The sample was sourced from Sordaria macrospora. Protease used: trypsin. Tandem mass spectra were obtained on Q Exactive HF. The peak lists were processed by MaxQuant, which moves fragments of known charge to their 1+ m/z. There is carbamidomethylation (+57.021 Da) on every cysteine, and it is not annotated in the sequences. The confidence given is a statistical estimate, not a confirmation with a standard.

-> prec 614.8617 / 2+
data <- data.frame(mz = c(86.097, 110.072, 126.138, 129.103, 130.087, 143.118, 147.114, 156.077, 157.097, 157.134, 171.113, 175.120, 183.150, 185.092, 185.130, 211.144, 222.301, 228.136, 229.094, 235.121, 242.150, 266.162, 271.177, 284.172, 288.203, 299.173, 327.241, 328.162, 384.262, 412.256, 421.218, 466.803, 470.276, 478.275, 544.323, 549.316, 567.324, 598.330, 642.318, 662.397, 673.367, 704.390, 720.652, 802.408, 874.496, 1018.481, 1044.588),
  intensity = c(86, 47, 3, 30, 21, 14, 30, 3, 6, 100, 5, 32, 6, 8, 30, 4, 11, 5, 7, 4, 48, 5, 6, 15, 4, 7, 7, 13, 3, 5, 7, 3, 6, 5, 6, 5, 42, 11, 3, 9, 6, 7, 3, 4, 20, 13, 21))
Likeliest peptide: AIGLGIHPSVHK - 0.99
Matched intensity: 79%
Cleavages seen: 9 of 11
From protein: Small ribosomal subunit protein bS18m (SMACR_02695, A0A8S8ZZX0)
Protein positions: 205-216
Organism: Sordaria macrospora
Precursor neutral mass: 1227.709 Da
Residues whose order the peaks leave open: A1-I2, S9-V10
Labelled peaks:
- 157.134: a2+
- 86.097: imm L/I
- 242.150: b3+
- 110.072: imm H
- 567.324: y5+
- 147.114: y1+
- 185.130: b2+
- 129.103: y1-H2O+
- 130.087: y1-NH3+
- 1044.588: y10+
- 874.496: y8+
- 284.172: y2+
- 143.118: int IG-CO
- 662.397: b7+
- 185.092: int PS
- 704.390: y6+
- 421.218: int HPSV
- 470.276: y4+
- 157.097: int PS-CO
- 228.136: int GLG
- 549.316: y5-H2O+
- 412.256: b5+
- 266.162: y2-H2O+
- 171.113: int IG
- 235.121: int HP
- 384.262: a5+